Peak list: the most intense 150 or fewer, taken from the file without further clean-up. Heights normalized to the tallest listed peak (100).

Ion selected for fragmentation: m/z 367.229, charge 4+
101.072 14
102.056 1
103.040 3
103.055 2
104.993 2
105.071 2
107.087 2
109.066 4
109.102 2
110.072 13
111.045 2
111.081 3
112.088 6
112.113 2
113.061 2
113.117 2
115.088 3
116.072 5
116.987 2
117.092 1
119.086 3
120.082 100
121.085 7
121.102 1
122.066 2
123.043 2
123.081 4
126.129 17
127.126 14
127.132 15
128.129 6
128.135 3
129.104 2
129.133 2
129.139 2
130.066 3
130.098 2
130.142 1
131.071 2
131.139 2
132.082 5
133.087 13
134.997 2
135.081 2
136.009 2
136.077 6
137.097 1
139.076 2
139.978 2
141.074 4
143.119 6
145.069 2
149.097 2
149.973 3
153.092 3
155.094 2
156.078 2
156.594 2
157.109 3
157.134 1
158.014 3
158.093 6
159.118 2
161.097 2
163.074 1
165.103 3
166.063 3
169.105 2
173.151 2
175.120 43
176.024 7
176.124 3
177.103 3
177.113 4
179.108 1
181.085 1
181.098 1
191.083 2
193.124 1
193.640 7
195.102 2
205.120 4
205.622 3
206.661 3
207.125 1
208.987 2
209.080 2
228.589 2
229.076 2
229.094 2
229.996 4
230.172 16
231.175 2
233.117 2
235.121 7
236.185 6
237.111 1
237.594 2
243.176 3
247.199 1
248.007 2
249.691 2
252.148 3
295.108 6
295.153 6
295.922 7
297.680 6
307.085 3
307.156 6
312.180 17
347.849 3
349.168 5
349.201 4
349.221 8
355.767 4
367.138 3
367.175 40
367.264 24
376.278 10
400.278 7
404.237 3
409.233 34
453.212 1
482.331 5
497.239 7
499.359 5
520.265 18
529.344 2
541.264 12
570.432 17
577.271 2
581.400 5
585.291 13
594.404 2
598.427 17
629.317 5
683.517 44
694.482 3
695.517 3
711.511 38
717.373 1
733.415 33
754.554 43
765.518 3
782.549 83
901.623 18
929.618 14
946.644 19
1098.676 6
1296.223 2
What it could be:
1. [+229.1629]-RLVLAFQPHR: 99%
Mods: a TMT 6/10/11-plex tag on the N-terminus | Chemical formula: C65[13C]4H113N20[15N]O14 | Theoretical neutral mass: 1464.8880 Da | Cleavages seen: 9 of 9 | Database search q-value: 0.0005 | Measured neutral mass: 1464.887 Da | Residues the ladder does not order: none
Interpreted peaks: 101.072 imm Q; 110.072 imm H; 112.088 imm R-NH3; 120.082 imm F; 121.085 imm F 13C; 126.129 tag reporter; 127.126 tag reporter; 127.132 tag reporter; 128.129 tag reporter; 128.135 tag reporter; 129.133 tag reporter; 129.139 tag reporter; 130.142 tag reporter; 131.139 tag reporter; 156.594 y2++; 157.109 y1-H2O+; 158.093 y1-NH3+; 175.120 y1+; 176.124 y1+ 13C; 193.640 b1++; 205.120 y3++; 205.622 y3++ 13C; 207.125 internal-PH-CO; 230.172 tag ion; 231.175 tag ion 13C; 235.121 internal-PH; 295.153 y2-NH3+; 312.180 y2+; 409.233 y3+; 482.331 b2-NH3+; 499.359 b2+; 520.265 y4-NH3+; 529.344 b7++; 570.432 a3+; 581.400 b3-NH3+; 598.427 b3+; 683.517 a4+; 694.482 b4-NH3+; 711.511 b4+; 754.554 a5+; 765.518 b5-NH3+; 782.549 b5+; 901.623 a6+; 929.618 b6+

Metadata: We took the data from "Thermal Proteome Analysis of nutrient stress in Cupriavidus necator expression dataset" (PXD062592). This one is from Cupriavidus necator H16. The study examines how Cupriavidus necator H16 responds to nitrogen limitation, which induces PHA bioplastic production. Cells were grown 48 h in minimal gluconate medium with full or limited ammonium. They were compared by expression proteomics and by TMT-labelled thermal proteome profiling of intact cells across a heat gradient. Recorded for this sample: strain: H16; material: cells. Protein cleavage by trypsin. Instrument for these spectra: Q Exactive. Note that fragments of known charge are reported as if singly charged.